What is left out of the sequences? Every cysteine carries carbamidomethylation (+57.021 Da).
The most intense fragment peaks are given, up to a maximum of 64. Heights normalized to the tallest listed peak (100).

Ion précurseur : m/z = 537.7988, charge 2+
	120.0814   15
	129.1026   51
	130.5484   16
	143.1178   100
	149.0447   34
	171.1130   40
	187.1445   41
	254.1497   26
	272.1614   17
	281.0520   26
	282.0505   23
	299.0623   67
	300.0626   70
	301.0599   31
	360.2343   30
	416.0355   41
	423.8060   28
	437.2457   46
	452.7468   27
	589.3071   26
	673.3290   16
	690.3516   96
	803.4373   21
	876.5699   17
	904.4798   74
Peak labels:
360.2343 y3 +KGR
589.3071 y5 +ND
690.3516 y6 +T
803.4373 y7 +I
904.4798 y8 +T
452.7468 y8++
171.1130 b2 +GI
272.1614 b3 +T
673.3290 y6-NH3
254.1497 b3-H2O
143.1178 a2
Potential peptides:
#1 GITITNDKGR (0.99)
Modifications: none
Calculated mass: 1073.5829 Da
Matched intensity: 48%
Bond coverage: 5 of 9
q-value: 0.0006
Neutral mass: 1073.583 Da
Order not shown by the fragments: G1-I2, N6-D7, K8-R10

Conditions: The sample: organism: Plasmodium falciparum. Digest: trypsin. Fragmentation = HCD.